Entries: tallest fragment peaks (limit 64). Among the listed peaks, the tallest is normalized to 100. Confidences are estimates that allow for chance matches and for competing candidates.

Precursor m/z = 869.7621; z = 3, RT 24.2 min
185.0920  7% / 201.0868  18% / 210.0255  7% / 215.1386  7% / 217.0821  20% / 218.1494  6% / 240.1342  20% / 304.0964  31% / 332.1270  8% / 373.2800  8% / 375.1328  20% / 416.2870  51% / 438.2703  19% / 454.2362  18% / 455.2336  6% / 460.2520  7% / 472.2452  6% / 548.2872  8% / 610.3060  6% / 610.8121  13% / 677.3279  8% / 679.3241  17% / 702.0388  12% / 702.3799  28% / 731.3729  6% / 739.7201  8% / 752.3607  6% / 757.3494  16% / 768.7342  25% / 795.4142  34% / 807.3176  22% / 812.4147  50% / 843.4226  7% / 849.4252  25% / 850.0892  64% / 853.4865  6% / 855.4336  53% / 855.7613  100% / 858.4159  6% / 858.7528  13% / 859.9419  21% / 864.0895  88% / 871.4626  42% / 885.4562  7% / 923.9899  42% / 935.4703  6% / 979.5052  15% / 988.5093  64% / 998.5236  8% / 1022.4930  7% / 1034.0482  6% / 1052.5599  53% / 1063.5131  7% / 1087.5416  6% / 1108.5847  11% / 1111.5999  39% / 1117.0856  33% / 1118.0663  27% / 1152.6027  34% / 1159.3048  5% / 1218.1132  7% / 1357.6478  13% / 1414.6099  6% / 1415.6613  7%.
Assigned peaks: 304.0964 (b2); 332.1270 (int(MAE)); 375.1328 (b3); 548.2872 (y4); 610.3060 (y9++); 677.3279 (y5); 731.3729 (y11++); 768.7342 (y18+++); 795.4142 (y12++); 812.4147 (y19+++); 859.9419 (y13++); 864.0895 (precursor-NH3+++); 923.9899 (y14++); 979.5052 (y15-H2O++); 988.5093 (y15++); 1052.5599 (y16++); 1063.5131 (y8); 1117.0856 (y17++); 1152.6027 (y18++); 1218.1132 (y19++)
Putative peptide: (carb)-EMAEKEKEKIEREKEELMER
ID confidence: 0.99
PTMs: carbamylation on the N-terminus | Calculated monoisotopic mass: 2606.2680 Da | Matched intensity: 42% | Bond coverage: 13 of 19 | Source protein: Moesin (MSN, P26038) | Position in protein: 331-350 | Observed mass: 2606.264 Da

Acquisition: Derived from Homo sapiens. The sample: material: lung tissue; clinical group: adjacent non-tumor lung; method: label-free LC-MS/MS, Q Exactive, basic reversed-phase fractionation; fraction: bRPLC fraction 01. Enzyme: trypsin. Fragmentation by HCD.